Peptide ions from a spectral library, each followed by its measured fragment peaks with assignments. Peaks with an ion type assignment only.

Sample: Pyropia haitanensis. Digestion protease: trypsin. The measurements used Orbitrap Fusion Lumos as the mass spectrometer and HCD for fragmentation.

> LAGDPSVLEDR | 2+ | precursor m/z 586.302
157.13; 2649 a(2)
175.12; 897 y(1)
185.09; 287 PS internal
185.13; 2217 b(2)
242.15; 573 b(3)
244.09; 370 AGD internal
284.16; 215 PSV internal
290.15; 472 y(2)
357.18; 1128 b(4)
397.24; 125 PSVL internal
408.22; 1958 y(7)²⁺
419.19; 364 y(3)
454.22; 125 b(5)
532.27; 1089 y(4)
631.35; 655 y(5)
718.37; 1226 y(6)
797.41; 358 y(7)-H2O
815.43; 9999 y(7)
930.45; 521 y(8)
987.48; 3274 y(9)
1058.51; 1588 y(10)
Conf.: 99%

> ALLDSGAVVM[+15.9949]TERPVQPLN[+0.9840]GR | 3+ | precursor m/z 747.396
157.13; 7253 a(2)
175.12; 992 y(1)
185.13; 4093 b(2)
229.12; 838 LD internal
232.14; 9999 y(2)
298.22; 629 b(3)
329.16; 884 y(3)-H2O
330.14; 690 y(3)-NH3
331.13; 711 DSGA internal
347.17; 1692 y(3)
519.30; 677 y(9)²⁺
540.27; 537 y(5)-NH3
557.32; 914 y(5)
675.87; 760 y(12)-CH4SO²⁺
707.87; 1248 y(12)²⁺
757.39; 2140 y(13)²⁺
774.94; 1891 y(14)-CH4SO²⁺
806.93; 2117 y(14)²⁺
807.44; 2381 y(14)²⁺ M+1
838.96; 3408 y(16)-CH4SO²⁺
842.45; 1305 b(16)²⁺
870.96; 2323 y(16)²⁺
871.46; 2999 y(16)²⁺ M+1
881.48; 1734 y(8)
882.48; 4747 y(17)-CH4SO²⁺
914.48; 4966 y(17)²⁺
939.99; 6800 y(18)-CH4SO²⁺
972.00; 5523 y(18)²⁺
996.53; 4095 b(19)-NH3²⁺
1020.03; 756 y(19)-NH3²⁺
1020.55; 751 y(9)-NH3
1028.53; 2790 y(19)²⁺
1029.04; 4056 y(19)²⁺ M+1
Conf.: 99%

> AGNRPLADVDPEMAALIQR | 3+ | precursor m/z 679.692
157.13; 618 LA-CO internal
175.12; 1851 y(1)
185.13; 1473 LA internal
199.11; 1239 PE-CO internal
227.10; 2356 PE internal
303.18; 557 y(2)
342.13; 786 DPE internal
399.22; 888 b(4)
416.26; 1361 y(3)
514.79; 1198 y(9)²⁺
529.35; 1450 y(4)
600.38; 3046 y(5)
671.42; 3766 y(6)
795.42; 3908 b(8)
802.46; 5709 y(7)
894.50; 831 b(9)
931.51; 2197 y(8)
1009.51; 9999 b(10)
1028.56; 4151 y(9)
1143.59; 966 y(10)
1235.60; 1735 b(12)
Conf.: 99%

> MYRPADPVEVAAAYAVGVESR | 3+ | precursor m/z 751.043
171.11; 771 VA internal
175.12; 1294 y(1)
235.11; 814 AY internal
262.15; 2467 y(2)
284.13; 774 PAD internal
326.17; 1431 PVE internal
391.19; 1302 y(3)
416.20; 1138 b(7)²⁺
451.21; 762 b(3)
465.73; 1296 b(8)²⁺
490.26; 1244 y(4)
530.25; 5742 b(9)²⁺
547.29; 7641 y(5)
579.79; 4216 b(10)²⁺
615.31; 3737 b(11)²⁺
646.35; 6376 y(6)
650.82; 2340 b(12)²⁺
686.35; 1203 b(13)²⁺
700.36; 691 y(7)-NH3
702.36; 796 y(14)-NH3²⁺
717.39; 7690 y(7)
734.33; 6606 b(6)
831.39; 1777 b(7)
880.45; 9999 y(8)
930.45; 2932 b(8)
951.49; 6362 y(9)
1022.53; 6967 y(10)
1059.50; 9267 b(9)
1093.56; 3608 y(11)
1158.56; 1317 b(10)
1192.62; 873 y(12)
1229.61; 1003 b(11)
1371.67; 1876 b(13)
Conf.: 99%